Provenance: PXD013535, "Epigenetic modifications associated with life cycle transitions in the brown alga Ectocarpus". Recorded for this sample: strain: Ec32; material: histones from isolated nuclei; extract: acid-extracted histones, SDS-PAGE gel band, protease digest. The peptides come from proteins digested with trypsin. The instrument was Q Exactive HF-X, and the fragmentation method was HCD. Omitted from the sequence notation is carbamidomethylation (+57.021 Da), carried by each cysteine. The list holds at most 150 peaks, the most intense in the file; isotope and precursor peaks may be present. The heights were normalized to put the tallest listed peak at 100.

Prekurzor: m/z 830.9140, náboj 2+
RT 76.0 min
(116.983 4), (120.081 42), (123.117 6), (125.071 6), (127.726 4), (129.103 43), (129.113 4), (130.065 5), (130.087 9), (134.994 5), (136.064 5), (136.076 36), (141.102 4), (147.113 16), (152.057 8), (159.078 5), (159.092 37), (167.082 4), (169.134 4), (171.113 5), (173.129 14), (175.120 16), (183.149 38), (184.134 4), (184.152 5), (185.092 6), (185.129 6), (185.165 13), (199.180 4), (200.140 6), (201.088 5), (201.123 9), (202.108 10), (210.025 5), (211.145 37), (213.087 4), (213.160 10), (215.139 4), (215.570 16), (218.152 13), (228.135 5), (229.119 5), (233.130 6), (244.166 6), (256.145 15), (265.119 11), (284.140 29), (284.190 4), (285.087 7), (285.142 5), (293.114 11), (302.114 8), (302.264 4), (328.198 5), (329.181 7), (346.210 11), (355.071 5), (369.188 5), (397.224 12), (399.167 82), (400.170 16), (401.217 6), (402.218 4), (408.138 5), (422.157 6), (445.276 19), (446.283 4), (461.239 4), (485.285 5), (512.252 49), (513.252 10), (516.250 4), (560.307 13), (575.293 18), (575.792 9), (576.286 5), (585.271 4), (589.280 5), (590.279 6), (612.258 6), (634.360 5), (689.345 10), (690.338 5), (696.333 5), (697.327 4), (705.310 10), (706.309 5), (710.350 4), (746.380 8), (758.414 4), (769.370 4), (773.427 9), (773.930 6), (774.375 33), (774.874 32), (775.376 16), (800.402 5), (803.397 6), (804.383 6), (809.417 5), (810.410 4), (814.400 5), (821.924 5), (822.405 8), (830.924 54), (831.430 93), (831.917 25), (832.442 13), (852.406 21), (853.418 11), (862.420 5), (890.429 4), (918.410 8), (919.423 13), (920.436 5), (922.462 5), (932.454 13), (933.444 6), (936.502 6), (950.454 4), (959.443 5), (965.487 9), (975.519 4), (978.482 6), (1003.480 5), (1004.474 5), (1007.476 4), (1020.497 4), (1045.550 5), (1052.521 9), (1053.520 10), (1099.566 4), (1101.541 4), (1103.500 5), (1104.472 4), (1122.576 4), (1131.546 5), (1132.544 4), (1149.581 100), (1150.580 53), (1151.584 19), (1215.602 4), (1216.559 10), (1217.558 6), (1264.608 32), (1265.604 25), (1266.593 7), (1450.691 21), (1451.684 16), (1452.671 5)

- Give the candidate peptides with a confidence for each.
  LPWDPSLYEDVQAK (prob. 99%)

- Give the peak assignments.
  y1-H2O = 129.103, y1-NH3 = 130.087, imm Y = 136.076, y1 = 147.113, imm W = 159.092, int(PS-H2O) = 167.082, a2 = 183.149, a2 M+1 = 184.152, int(PS) = 185.092, y2-H2O = 200.140, y2-NH3 = 201.123, b2 = 211.145, int(DP) = 213.087, y2 = 218.152, int(VQ) = 228.135, int(PW-CO) = 256.145, int(YE-CO) = 265.119, int(PW) = 284.140, int(PW) M+1 = 285.142, int(YE) = 293.114, int(WD) = 302.114, y3-H2O = 328.198, y3-NH3 = 329.181, y3 = 346.210, b3 = 397.224, int(PWD) = 399.167, int(PWD) M+1 = 400.170, int(YED) = 408.138, y4 = 445.276, y4 M+1 = 446.283, int(PSLY) = 461.239, b4 = 512.252, b4 M+1 = 513.252, y5 = 560.307, y10 2+ = 575.293, y10 2+ M+1 = 575.792, int(PSLYE) = 590.279, y6 = 689.345, b6 = 696.333, int(PSLYED) = 705.310, int(PSLYED) M+1 = 706.309, y13 2+ = 774.375, y13 2+ M+1 = 774.874, y13 2+ M+2 = 775.376, b7 = 809.417, precursor-H2O 2+ = 821.924, precursor-NH3 2+ = 822.405, y7 = 852.406, y8 = 965.487, y9 = 1052.521, y9 M+1 = 1053.520, b9 = 1101.541, y10 = 1149.581, y10 M+1 = 1150.580, y10 M+2 = 1151.584, b10 = 1216.559, b10 M+1 = 1217.558, y11 = 1264.608, y11 M+1 = 1265.604, y12 = 1450.691, y12 M+1 = 1451.684